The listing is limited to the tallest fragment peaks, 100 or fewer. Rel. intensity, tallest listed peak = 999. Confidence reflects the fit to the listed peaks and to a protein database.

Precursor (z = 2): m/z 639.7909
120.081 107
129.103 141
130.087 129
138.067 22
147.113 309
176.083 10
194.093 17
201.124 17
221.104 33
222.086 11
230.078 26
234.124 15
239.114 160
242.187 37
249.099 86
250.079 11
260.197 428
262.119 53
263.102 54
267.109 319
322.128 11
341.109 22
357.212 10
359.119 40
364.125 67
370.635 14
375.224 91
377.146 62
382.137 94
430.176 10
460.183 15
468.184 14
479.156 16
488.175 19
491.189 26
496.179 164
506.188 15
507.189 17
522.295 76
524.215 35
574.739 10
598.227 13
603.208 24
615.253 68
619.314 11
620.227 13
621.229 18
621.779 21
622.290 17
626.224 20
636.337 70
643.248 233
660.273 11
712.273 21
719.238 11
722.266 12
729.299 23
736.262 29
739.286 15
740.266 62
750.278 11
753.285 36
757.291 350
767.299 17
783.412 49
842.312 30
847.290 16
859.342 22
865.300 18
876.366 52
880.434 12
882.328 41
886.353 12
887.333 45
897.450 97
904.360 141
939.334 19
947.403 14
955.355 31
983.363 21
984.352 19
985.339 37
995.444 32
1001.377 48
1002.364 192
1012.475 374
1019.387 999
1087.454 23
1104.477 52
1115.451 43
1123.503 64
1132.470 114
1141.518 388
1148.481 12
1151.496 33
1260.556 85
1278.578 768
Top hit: HEDNFNFDIK (prob. 0.99)
Modifications: none
Calculated monoisotopic mass: 1277.5677 Da
Precursor mass error: -0.3 ppm
Share of listed intensity explained: 89%
Backbone bonds with an ion: 9 of 9
Precursor neutral mass: 1277.567 Da
Order not fixed by the main ion series: none
Annotation: 120.081 immonium F; 129.103 y1-H2O; 130.087 y1-NH3; 147.113 y1; 230.078 internal DN; 234.124 internal NF-CO; 239.114 a2; 242.187 y2-H2O; 249.099 b2-H2O; 260.197 y2; 262.119 internal NF; 263.102 internal FD; 267.109 b2; 322.128 b5^2; 341.109 internal EDN-H2O; 357.212 y3-H2O; 359.119 internal EDN; 364.125 b3-H2O; 370.635 b6-NH3^2; 375.224 y3; 377.146 internal DNF; 382.137 b3; 468.184 a4; 479.156 b4-NH3; 491.189 internal DNFN; 496.179 b4; 506.188 internal EDNF; 522.295 y4; 524.215 internal FNFD; 615.253 a5; 619.314 y5-NH3; 626.224 b5-NH3; 636.337 y5; 643.248 b5; 729.299 a6; 739.286 b6-H2O; 740.266 b6-NH3; 757.291 b6; 783.412 y6; 876.366 a7; 886.353 b7-H2O; 887.333 b7-NH3; 897.450 y7; 904.360 b7; 995.444 y8-NH3; 1001.377 b8-H2O; 1002.364 b8-NH3; 1012.475 y8; 1019.387 b8; 1104.477 a9; 1115.451 b9-NH3; 1123.503 y9-H2O; 1132.470 b9; 1141.518 y9; 1278.578 prec

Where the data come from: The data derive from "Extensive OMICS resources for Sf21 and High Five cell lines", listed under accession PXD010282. Species in the dataset: Spodoptera frugiperda and Trichoplusia ni. Recorded for this sample: strain: High Five; material: cells; extract: tryptic peptides, high pH reversed-phase prefractionated; method: MaxQuant Andromeda peak list, HCD FTMS. The protein sample was treated with trypsin for digestion. Note that fragments of known charge are reported as if singly charged.